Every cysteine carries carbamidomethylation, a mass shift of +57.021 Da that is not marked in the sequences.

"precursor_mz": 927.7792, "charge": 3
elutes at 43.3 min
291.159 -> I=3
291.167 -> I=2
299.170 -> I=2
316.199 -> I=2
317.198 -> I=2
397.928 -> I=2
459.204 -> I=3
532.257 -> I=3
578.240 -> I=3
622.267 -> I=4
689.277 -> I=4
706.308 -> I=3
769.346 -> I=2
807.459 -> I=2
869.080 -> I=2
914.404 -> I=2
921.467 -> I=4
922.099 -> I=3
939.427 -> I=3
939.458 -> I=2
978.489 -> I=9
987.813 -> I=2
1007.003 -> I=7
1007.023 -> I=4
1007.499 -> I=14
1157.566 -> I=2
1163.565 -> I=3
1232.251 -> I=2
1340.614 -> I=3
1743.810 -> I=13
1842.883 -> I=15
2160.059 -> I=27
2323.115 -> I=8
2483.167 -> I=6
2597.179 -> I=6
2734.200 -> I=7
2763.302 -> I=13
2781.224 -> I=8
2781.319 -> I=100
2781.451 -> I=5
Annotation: 291.167 (y3), 578.240 (y6), 706.308 (y7), 1743.810 (y16), 1842.883 (y17), 978.489 (y18²⁺), 1007.003 (y19²⁺), 2160.059 (y20), 2323.115 (y21), 2483.167 (y22), 2597.179 (y23), 299.170 (b3), 459.204 (b4), 622.267 (b5), 769.346 (b6), 939.427 (b8), 689.277 (y7-NH3), 922.099 (p-NH3³⁺), 2781.319 (p), 1007.499 (y19²⁺+i)
Peptide matches:
1. LANCYFGIVPNVVRDELDQN[+0.9840]GDGSK | fairly confident
Error: +3.0 ppm
Protein match: Glycosyltransferase (CCNA_00466, A0A0H3C5G9)
Taxon: Caulobacter vibrioides
Measured neutral mass: 2780.316 Da

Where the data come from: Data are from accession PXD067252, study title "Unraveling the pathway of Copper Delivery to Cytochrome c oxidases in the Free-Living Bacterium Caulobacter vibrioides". Sample from Caulobacter vibrioides NA1000. Sample conditions: strain: NA1000; material: whole cells. enzyme=trypsin. The spectra were recorded on timsTOF Pro.